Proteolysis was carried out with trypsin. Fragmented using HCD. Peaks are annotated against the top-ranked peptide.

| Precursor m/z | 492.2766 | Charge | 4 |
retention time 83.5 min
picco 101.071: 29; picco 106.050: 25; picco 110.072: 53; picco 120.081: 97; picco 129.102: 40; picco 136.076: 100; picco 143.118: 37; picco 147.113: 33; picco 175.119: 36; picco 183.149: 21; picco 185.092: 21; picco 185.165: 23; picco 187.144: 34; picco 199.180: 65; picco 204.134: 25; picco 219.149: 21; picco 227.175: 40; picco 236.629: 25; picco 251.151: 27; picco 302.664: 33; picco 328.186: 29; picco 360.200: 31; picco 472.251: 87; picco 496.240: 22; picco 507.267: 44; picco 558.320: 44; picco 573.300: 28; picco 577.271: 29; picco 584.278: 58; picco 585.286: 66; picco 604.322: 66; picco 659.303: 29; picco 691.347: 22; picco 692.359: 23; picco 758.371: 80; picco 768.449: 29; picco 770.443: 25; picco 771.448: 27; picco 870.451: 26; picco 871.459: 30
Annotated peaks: y1 = 175.119, y4 = 472.251, y4^2 = 236.629, y5 = 573.300, b2 = 251.151, b5 = 558.320, b6^2 = 328.186, b7 = 768.449, immonium Q = 101.071, immonium H = 110.072
Match: HLHGLPILQSPSLTPAER
Match probability: 0.90
Monoisotopic mass: 1965.0796 Da
Error: -1.2 ppm
Explained intensity: 24%
Bonds covered: 7 of 17
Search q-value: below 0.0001
Measured neutral mass: 1965.077 Da
Order not fixed by the main ion series: H1-L2, H3-L5, L8-L13, P15-E17